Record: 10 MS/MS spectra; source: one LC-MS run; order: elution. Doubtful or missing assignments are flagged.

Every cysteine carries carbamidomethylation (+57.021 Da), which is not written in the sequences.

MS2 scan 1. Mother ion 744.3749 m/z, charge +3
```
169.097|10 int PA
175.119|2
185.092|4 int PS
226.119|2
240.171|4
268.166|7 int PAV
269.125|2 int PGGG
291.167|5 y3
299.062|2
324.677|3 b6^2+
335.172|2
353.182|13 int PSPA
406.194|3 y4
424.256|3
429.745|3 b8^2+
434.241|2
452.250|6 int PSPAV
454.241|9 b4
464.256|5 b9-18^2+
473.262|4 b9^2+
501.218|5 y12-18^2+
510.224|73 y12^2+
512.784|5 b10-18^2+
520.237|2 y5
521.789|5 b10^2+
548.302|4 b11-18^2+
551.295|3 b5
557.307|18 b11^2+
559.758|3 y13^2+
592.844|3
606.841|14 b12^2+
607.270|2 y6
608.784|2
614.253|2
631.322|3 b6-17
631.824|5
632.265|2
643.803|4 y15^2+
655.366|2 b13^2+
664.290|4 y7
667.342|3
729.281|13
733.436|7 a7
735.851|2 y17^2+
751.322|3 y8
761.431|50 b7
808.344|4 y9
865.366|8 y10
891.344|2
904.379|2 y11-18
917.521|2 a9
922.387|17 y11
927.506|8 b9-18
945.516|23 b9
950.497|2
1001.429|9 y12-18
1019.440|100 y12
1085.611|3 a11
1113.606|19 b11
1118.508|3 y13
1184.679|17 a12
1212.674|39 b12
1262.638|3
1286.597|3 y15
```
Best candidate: RPAEPPLPSPAVPGGGSGSNN[+0.9840]GSK
Probability: 98%
Alternatives: -
Mods: deamidation on N21 | Matched intensity: 91% | Neutral mass: 2230.103 Da

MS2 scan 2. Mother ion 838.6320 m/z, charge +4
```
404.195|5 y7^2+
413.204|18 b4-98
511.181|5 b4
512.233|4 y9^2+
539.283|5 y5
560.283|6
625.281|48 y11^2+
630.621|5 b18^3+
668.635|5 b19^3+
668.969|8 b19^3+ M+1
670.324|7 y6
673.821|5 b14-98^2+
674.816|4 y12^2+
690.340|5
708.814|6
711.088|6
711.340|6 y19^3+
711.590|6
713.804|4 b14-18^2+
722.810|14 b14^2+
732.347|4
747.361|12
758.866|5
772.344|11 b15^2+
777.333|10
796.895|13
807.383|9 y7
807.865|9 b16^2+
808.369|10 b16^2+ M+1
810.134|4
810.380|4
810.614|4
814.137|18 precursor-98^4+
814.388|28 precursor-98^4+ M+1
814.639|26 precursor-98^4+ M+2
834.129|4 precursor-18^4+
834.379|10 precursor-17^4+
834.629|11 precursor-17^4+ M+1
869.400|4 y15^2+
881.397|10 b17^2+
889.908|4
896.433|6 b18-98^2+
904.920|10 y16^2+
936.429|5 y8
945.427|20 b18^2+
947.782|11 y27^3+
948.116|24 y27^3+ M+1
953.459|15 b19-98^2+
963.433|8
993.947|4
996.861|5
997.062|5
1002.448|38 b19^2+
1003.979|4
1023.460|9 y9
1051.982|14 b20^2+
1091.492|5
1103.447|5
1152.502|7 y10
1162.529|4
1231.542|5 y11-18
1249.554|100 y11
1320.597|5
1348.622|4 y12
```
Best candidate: LS[+79.9663]ETPPKEGGSGSHVAFQNVPESEHMSSFAK
Probability: 45%
Alternatives: LSET[+79.9663]PPKEGGSGSHVAFQNVPESEHMSSFAK (45%)
Neutral mass: 3350.499 Da

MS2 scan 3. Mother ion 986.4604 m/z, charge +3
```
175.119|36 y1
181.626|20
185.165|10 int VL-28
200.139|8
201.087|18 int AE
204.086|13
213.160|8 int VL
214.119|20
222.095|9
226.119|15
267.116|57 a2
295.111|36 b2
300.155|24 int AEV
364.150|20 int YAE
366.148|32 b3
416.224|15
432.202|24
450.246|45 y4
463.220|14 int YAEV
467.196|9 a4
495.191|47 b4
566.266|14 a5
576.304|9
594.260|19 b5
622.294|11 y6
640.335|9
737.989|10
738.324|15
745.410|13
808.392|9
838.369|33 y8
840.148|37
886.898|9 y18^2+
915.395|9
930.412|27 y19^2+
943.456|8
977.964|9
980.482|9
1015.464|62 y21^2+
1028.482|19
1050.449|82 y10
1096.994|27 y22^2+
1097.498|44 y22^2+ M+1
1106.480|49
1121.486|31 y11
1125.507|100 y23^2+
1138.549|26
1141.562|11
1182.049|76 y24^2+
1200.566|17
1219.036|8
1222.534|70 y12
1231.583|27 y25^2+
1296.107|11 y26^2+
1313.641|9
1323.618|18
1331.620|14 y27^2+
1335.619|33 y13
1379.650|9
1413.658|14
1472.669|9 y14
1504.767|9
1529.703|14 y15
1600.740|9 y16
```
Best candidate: MYAEVLGYGLSGDAGHITAPDSEGDGAFR at M+1
Probability: 99%
Alternatives: -
Mods: none | Matched intensity: 70% | Neutral mass: 2956.359 Da (M+1 peak)

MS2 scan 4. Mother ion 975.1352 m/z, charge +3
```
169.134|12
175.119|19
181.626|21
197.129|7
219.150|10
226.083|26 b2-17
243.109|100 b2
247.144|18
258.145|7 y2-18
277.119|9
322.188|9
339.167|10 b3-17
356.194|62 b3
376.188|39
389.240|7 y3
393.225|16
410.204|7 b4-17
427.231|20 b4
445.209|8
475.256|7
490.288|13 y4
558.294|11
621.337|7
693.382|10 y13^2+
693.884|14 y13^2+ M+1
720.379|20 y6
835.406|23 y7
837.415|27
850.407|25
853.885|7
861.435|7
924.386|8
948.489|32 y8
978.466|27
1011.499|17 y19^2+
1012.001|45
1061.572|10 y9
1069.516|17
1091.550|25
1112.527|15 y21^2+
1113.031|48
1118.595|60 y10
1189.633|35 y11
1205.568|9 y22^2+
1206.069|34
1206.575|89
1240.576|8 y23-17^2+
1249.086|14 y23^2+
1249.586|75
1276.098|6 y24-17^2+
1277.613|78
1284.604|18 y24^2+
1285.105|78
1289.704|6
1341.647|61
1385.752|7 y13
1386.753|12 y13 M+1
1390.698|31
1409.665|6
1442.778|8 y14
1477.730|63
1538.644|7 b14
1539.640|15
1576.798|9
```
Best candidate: NQLASWSDPTEETGPVAGILDTETLEK with a sodium ion in place of a proton (+21.982 Da); the site is not settled
Probability: 90%
Alternatives: -
Neutral mass: 2922.384 Da

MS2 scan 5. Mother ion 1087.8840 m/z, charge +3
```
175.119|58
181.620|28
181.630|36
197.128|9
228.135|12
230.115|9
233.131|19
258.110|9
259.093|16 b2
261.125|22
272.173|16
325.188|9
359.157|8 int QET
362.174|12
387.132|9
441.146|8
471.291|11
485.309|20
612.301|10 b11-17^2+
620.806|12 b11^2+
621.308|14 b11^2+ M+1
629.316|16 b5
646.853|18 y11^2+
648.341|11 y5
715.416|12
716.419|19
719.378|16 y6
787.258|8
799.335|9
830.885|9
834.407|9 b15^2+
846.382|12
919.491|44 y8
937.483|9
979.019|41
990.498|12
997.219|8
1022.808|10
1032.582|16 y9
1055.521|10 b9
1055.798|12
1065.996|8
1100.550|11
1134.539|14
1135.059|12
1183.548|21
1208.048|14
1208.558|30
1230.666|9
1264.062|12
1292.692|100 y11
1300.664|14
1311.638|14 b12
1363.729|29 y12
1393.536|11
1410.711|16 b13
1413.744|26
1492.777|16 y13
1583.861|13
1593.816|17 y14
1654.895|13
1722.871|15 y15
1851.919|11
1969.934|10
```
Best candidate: EEIKEPESINAAVQETEAPYISIACDLIK at M+1
Probability: 99%
Alternatives: -
Mods: only the fixed ones | Matched intensity: 38% | Neutral mass: 3260.630 Da (M+1 peak)

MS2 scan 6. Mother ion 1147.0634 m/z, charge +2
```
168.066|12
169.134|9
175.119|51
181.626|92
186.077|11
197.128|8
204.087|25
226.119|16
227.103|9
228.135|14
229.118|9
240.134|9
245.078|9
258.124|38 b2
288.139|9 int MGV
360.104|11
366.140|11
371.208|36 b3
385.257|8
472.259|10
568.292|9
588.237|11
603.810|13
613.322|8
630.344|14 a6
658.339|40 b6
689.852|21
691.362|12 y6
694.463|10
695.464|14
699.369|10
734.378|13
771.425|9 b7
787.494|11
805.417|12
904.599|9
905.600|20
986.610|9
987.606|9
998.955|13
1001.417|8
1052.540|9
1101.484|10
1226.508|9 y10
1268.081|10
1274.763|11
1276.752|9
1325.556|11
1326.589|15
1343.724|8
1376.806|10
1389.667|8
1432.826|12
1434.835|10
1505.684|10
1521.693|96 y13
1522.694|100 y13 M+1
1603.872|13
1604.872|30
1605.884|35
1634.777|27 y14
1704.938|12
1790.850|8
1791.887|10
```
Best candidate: AWLMGVIPVVMDCESTVQEK at M+1
Probability: 90%
Alternatives: -
Mods: only the fixed ones | Matched intensity: 34% | Neutral mass: 2292.112 Da (M+1 peak)

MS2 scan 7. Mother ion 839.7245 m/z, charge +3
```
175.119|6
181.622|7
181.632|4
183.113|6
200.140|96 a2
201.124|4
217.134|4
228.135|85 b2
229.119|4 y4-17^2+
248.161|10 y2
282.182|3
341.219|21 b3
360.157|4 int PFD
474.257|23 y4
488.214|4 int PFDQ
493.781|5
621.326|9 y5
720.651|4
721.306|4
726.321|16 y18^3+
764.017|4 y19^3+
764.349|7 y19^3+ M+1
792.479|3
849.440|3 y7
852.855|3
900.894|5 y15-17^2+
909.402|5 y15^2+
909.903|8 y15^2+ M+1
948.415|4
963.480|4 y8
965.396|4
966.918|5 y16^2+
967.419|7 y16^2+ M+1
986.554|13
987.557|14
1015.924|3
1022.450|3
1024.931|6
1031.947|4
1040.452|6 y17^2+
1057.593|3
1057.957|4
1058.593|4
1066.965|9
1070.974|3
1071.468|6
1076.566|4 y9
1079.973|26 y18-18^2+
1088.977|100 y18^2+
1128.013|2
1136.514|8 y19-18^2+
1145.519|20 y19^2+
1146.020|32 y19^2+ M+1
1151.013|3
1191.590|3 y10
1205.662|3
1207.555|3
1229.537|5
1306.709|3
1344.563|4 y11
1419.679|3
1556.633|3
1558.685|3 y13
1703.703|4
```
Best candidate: NIIPFDQMTIDDLNEVFPETK with a calcium ion in place of two protons (+37.947 Da) (unlocalised)
Probability: 90%
Alternatives: -
Taxon: Cricetulus griseus | Neutral mass: 2516.152 Da

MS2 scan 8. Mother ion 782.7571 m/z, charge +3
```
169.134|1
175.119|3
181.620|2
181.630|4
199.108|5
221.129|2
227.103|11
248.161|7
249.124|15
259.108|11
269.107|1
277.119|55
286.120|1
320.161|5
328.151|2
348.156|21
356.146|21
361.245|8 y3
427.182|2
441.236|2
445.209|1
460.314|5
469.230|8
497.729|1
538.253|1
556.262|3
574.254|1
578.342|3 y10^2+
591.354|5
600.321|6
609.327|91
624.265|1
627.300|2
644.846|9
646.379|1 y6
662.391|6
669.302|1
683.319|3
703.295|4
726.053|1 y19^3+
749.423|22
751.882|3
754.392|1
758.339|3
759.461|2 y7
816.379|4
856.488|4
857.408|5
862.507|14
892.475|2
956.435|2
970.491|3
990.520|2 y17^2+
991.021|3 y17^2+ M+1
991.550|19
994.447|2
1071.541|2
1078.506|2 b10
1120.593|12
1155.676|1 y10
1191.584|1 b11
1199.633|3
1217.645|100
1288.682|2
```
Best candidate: LGPVTETETQLPWILVGETLK, carrying a sodium ion in place of a proton (+21.982 Da) at an undetermined site
Probability: 40%
Alternatives: -
Neutral mass: 2345.249 Da

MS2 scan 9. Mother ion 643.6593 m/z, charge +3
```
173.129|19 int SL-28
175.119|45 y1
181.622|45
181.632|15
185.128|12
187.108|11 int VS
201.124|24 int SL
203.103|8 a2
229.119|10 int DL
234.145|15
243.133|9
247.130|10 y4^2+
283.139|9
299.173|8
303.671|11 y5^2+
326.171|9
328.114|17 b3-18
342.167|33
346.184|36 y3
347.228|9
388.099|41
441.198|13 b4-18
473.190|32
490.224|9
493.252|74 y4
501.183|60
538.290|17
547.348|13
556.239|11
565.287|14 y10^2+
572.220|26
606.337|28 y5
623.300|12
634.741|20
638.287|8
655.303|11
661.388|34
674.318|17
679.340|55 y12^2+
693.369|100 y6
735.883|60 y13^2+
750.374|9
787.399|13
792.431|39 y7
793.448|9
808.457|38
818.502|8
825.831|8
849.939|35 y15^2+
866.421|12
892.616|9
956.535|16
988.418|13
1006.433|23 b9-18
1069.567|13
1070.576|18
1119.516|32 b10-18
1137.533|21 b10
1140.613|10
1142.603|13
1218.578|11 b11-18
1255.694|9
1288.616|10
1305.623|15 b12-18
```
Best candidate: ETDLLLDDSLVSLFGNR + a sodium ion in place of a proton (+21.982 Da) (site open)
Probability: 90%
Alternatives: -
Taxon: Cricetulus griseus | Neutral mass: 1927.956 Da

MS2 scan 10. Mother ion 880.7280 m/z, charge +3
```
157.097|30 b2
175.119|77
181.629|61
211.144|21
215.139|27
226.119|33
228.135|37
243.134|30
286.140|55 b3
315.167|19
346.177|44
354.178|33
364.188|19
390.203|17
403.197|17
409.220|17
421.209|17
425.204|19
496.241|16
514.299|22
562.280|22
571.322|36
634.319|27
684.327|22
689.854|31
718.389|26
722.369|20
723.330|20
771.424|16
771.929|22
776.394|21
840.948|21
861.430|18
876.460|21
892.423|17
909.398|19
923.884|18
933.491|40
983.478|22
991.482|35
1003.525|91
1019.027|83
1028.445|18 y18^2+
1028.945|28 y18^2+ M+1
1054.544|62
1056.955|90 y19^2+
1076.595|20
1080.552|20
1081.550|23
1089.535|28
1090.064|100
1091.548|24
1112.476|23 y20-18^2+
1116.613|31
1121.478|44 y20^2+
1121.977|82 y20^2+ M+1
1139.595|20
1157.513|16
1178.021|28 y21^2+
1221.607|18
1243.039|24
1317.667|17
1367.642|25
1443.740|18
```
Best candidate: GVEIEGPLSAETNWDIAHMISGFE and a calcium ion in place of two protons (+37.947 Da), position not fixed by the fragments
Probability: 40%
Alternatives: -
Neutral mass: 2639.162 Da

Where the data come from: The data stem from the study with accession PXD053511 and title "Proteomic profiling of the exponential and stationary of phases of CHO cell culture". Sample: Cricetulus griseus. Sample conditions: strain: CHO-K1GS (non-antibody producing); material: cell pellet; medium: CD FortiCHO with 4 mM L-glutamine; treatment: cycloheximide before harvest; dose: 100 µg/ml for 5 min; time: 96 h (exponential phase). The sample was digested using trypsin. The peptide ions were fragmented by HCD; the mass spectrometer was Orbitrap Eclipse.